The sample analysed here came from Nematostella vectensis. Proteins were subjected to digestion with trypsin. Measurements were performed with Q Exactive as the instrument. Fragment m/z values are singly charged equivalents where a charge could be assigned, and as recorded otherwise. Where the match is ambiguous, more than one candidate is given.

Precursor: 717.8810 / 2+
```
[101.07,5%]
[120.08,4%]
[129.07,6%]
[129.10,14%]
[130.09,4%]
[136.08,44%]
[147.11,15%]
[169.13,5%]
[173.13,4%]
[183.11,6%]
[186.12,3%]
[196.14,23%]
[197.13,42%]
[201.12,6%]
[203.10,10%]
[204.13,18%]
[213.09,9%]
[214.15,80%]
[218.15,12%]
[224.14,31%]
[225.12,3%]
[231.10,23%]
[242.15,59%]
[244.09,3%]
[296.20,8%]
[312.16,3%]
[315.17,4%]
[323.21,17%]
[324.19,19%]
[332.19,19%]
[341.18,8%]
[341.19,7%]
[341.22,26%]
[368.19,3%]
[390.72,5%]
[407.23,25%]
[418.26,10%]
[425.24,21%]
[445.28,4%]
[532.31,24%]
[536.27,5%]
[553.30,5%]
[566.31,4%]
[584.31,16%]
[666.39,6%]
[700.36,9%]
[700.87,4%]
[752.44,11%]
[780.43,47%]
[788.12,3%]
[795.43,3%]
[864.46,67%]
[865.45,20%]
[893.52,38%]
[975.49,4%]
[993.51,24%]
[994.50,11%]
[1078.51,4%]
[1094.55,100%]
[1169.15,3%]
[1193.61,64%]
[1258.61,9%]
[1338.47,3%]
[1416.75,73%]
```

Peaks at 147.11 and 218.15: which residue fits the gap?
A residue mass of 71.04, that of alanine (A), matches the observed gap of 71.04.

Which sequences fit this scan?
{"QLVTEFGQSLNAK": 0.99}

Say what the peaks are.
mz,ion
101.07,a(1)
120.08,imm(F)
129.10,y(1)-H2O
130.09,y(1)-NH3
147.11,y(1)
201.12,y(2)-NH3
203.10,internal-TE-CO
213.09,internal-TE-H2O
214.15,a(2)
218.15,y(2)
224.14,b(2)-H2O
225.12,b(2)-NH3
231.10,internal-TE
242.15,b(2)
315.17,y(3)-NH3
323.21,b(3)-H2O
324.19,b(3)-NH3
332.19,y(3)
341.22,b(3)
425.24,b(4)-NH3
445.28,y(4)
532.31,y(5)
553.30,b(5)-H2O
864.46,y(8)
975.49,y(9)-H2O
993.51,y(9)
1094.55,y(10)
1193.61,y(11)

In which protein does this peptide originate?
Orn/DAP/Arg decarboxylase 2 N-terminal domain-containing protein (NEMVEDRAFT_v1g237274, A7SHW6), residues 284 to 296.

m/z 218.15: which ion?
m/z 218.15 is labelled y(2), which refers to the last 2 residues (AK), charge 1+.

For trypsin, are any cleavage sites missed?
Zero missed sites.